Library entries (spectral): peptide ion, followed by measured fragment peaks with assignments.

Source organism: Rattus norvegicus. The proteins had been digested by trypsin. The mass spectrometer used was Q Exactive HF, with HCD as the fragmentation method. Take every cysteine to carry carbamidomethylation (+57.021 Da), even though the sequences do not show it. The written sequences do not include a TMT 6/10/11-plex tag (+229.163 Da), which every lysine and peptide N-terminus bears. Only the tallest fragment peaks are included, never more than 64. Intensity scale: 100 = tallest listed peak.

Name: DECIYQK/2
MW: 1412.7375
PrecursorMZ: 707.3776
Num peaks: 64
100.113 7
110.071 12
136.076 9 imm(Y)
173.150 6
175.118 14
175.156 8
217.818 11
217.839 10
230.171 100 cleaved tag
248.181 17
262.151 9
273.212 15
317.203 10 a1
345.197 29 b1
376.276 55 y1
381.163 19
412.277 9
446.246 9 a2
463.308 12
474.240 17 b2
480.264 6
490.319 20
504.334 17 y2
556.371 21
559.296 19
560.296 50
609.277 11
620.367 25
634.271 20 b3
649.844 7
661.870 6
662.356 7
664.345 7
667.401 25 y3
674.877 8
675.875 16
678.349 6
679.375 30
683.325 9
687.386 6
689.384 6
698.353 37
698.860 41 prec-NH3++
719.359 12 a4
747.357 21 b4
770.919 9
780.480 10 y4
910.419 16 b5
926.408 22
936.467 6
940.515 16 y5
1038.486 17 b6
1056.487 8
1069.555 15 y6
1184.586 14
1186.567 8
1238.589 9
1239.600 9
1241.589 8
1255.614 29
1256.623 61
1257.621 66
1258.618 66
1261.610 12
Probability: 0.99

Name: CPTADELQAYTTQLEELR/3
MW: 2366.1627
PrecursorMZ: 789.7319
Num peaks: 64
101.072 26 imm(Q)
102.056 22 imm(E)
110.072 12
120.081 28
136.076 61 imm(Y)
175.119 28 y1
184.097 8
229.119 8
230.171 34 cleaved tag
242.150 16 internal LQ
245.076 21 internal DE
247.129 8
248.181 7
258.108 7
288.203 17 y2
292.130 8
304.303 8
312.156 13
330.166 17
376.276 67
390.202 20 b1
417.247 12 y3
447.312 11
452.207 10
489.361 22
508.751 15
546.291 16 y4
564.297 8
588.308 16 b3
604.389 29
608.296 19
649.394 13
659.361 34 y5
676.384 9
677.384 62
717.479 18
761.378 11
762.461 11
764.440 9
774.366 37 b5
780.431 12
787.433 16 y6
791.421 28
830.550 7
843.507 10
874.457 10
875.429 10
888.485 32 y7
903.410 100 b6
905.400 14
935.479 9
989.523 54 y8
1006.524 7
1016.498 30 b7
1018.484 7
1107.618 9
1118.546 17
1119.533 9
1135.575 16 y9-NH3
1144.547 13 b8
1152.591 42 y9
1215.586 9 b9
1223.633 35 y10
1351.699 14 y11
Probability: 0.99